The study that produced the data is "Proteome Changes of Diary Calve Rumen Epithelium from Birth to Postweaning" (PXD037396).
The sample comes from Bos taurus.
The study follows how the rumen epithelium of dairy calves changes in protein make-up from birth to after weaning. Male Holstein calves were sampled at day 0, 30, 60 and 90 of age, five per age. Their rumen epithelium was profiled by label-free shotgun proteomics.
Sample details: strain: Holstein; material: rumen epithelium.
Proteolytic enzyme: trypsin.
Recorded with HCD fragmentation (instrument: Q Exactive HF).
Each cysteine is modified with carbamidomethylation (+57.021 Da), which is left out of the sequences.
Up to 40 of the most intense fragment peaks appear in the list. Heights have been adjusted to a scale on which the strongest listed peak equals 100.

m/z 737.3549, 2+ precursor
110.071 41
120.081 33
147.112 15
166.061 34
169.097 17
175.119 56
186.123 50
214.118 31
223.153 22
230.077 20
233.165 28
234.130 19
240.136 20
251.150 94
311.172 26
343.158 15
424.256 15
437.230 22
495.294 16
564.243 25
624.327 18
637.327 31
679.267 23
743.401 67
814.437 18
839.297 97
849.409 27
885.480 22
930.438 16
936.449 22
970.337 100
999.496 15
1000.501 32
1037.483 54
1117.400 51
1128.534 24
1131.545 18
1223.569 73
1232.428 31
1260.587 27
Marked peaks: y1 +R (175.119), y5 (637.327), y7 +PD (849.409), y8 +S (936.449), y9 +T (1037.483), y10 +W (1223.569), b2 +LH (251.150), b3 +W (437.230), a2 (223.153), H immonium (110.071)
Sequence: LHWTSPDGIYER - 0.99
Molecular formula: C67H96N18O20 | Calculated mass: 1472.7048 Da | Share of listed intensity explained: 32% | Bonds covered: 6 of 11 | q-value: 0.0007 | Organism: Bos taurus | Measured neutral mass: 1472.695 Da | Stretches of unproven order: L1-H2, P6-D7, G8-E11
Likely also present: GANDFMCDEMER/2 at m/z 737.77, with y4 (564.243), y5 (679.267), y6 (839.297), y7 (970.337)